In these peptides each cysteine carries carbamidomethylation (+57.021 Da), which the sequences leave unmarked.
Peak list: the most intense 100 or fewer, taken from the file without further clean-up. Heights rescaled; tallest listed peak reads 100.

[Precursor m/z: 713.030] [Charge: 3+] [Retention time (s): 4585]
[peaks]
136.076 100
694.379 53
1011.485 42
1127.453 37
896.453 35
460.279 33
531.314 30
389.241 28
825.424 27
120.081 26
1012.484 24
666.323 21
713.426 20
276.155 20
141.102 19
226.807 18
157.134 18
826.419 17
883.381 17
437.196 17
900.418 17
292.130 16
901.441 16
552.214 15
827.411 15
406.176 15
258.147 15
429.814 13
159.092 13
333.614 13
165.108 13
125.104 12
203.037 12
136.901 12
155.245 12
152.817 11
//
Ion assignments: 120.081 immonium F; 136.076 immonium Y; 258.147 y2-H2O; 276.155 y2; 292.130 b2; 389.241 y3; 406.176 b3; 460.279 y4; 531.314 y5; 666.323 b5; 694.379 y6; 825.424 y7; 883.381 b7-NH3; 896.453 y8; 900.418 b7; 1011.485 y9; 1012.484 y9 M+1
Potential peptides:
1) YQNLFYALLDAMYAALEK (99%)
PTMs: none
Formula: C101H149N21O28S
Monoisotopic mass: 2136.0602 Da
Explained intensity: 63%
From protein: Glucan endo-1,3-beta-glucosidase, acidic-like (OLEA9_A106246, A0A8S0UQC7)
Residues: 238-255
Organism: Olea europaea
Order taken from the database: Y1-Q2, L4-F5, Y6-A7, E17-K18

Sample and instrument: Sample species: Olea europaea subsp. europaea. The digesting enzyme was trypsin. Analysis was carried out on Orbitrap Exploris 240.